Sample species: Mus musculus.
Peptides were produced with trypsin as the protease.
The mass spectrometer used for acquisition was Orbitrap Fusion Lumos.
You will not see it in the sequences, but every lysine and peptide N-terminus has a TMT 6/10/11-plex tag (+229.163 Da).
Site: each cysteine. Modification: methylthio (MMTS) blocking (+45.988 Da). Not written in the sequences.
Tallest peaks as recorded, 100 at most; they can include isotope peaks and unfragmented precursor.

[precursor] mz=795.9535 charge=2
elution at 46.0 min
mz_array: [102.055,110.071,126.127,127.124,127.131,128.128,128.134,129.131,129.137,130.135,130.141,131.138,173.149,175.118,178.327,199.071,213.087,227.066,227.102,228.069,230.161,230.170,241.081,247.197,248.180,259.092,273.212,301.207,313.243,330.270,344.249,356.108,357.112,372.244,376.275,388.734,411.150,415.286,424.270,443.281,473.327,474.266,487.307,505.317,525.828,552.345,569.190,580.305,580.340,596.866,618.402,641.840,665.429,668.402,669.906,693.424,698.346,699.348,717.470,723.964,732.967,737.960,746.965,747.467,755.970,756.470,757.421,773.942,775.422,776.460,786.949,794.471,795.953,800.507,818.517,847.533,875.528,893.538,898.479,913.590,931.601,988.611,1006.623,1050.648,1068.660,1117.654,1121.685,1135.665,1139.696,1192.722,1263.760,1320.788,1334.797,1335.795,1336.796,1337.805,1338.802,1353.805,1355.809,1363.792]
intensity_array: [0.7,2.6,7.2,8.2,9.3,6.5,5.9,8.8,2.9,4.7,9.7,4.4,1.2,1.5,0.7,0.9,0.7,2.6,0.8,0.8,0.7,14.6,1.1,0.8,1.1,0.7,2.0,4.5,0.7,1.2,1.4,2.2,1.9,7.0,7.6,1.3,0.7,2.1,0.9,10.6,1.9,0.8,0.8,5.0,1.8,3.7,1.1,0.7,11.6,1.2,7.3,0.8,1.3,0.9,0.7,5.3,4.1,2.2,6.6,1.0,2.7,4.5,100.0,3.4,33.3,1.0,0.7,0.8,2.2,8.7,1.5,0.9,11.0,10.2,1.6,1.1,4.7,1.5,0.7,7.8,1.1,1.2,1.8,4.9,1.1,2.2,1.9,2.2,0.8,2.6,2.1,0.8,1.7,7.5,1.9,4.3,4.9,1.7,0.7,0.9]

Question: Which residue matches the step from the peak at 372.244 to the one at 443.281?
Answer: A residue mass of 71.037, that of alanine (A), matches the observed gap of 71.037.

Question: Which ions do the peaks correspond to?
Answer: 746.965: p-H3PO4++, 230.170: tag ion, 580.340: b(4), 795.953: p++, 443.281: b(3), 800.507: y(5)-H3PO4, 130.141: reporter ion, 127.131: reporter ion, 129.131: reporter ion, 776.460: b(6)-H3PO4, 127.124: reporter ion, 913.590: y(6)-H3PO4, 376.275: y(1), 618.402: y(3), 126.127: reporter ion, 372.244: b(2), 717.470: y(4), 128.128: reporter ion, 128.134: reporter ion, 693.424: b(5), 505.317: y(2), 1050.648: y(7)-H3PO4, 875.528: b(7)-H3PO4, 130.135: reporter ion, 301.207: b(1), 131.138: reporter ion, 552.345: a(4), 747.467: p-H3PO4++ isotope, 129.137: reporter ion, 110.071: immonium H, 1192.722: y(9)-H3PO4, 1117.654: b(9)-H3PO4, 415.286: a(3), 273.212: a(1), 1121.685: y(8)-H3PO4, 525.828: y(7)-H3PO4++, 786.949: p-H2O++, 344.249: a(2), 665.429: a(5), 388.734: b(6)-H3PO4++, 596.866: y(9)-H3PO4++, 988.611: b(8)-H3PO4, 487.307: y(2)-H2O, 102.055: immonium E, 898.479: y(5)

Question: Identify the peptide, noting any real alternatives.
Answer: AAAHLT(ph)VIEK
Assignment confidence: 0.99
Competing matches: none

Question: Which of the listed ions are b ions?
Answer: b1, b2, b3, b4 and b5.

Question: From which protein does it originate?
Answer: Titin (Ttn, A2ASS6), residues 14419 to 14428.

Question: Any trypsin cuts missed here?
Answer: No site was missed.

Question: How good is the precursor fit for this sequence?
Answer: Against the calculated m/z of 795.9547, the error is -1.5 ppm.